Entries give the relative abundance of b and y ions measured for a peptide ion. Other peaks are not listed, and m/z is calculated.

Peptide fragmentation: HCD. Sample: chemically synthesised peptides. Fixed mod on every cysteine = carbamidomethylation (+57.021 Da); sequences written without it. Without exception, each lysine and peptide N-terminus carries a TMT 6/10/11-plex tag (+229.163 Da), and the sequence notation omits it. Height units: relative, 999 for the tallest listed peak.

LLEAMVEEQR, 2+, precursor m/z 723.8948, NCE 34
303.178,999 (y2)
343.254,629 (b1)
175.119,370 (y1)
787.459,320 (b5)
585.381,310 (b3)
456.338,280 (b2)
1104.535,280 (y9)
432.220,260 (y3)
656.418,250 (b4)
1144.612,210 (b8)
1015.570,200 (b7)
862.409,180 (y7)
886.527,180 (b6)
991.451,140 (y8)
791.372,70 (y6)
660.331,60 (y5)
1272.671,60 (b9)
561.263,50 (y4)

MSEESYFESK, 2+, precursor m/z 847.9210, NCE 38
463.308,999 (y2)
361.211,759 (b1)
793.360,739 (b5)
376.276,619 (y1)
577.285,589 (b3)
706.328,589 (b4)
739.419,549 (y4)
592.350,480 (y3)
956.423,440 (b6)
989.514,390 (y6)
448.243,380 (b2)
1103.492,270 (b7)
1232.534,250 (b8)
902.482,240 (y5)
1118.557,170 (y7)
1334.631,130 (y9)
1319.566,90 (b9)

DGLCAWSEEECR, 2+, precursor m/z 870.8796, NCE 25
345.197,999 (b1)
335.150,939 (y2)
1396.562,859 (y11)
1406.610,859 (b10)
932.450,579 (b6)
746.370,500 (b5)
1148.524,470 (b8)
464.192,460 (y3)
593.235,460 (y4)
1226.457,450 (y9)
1277.567,450 (b9)
175.119,420 (y1)
675.333,390 (b4)
515.303,380 (b3)
1066.426,350 (y8)
809.309,310 (y6)
1019.482,260 (b7)
402.219,170 (b2)
1339.541,100 (y10)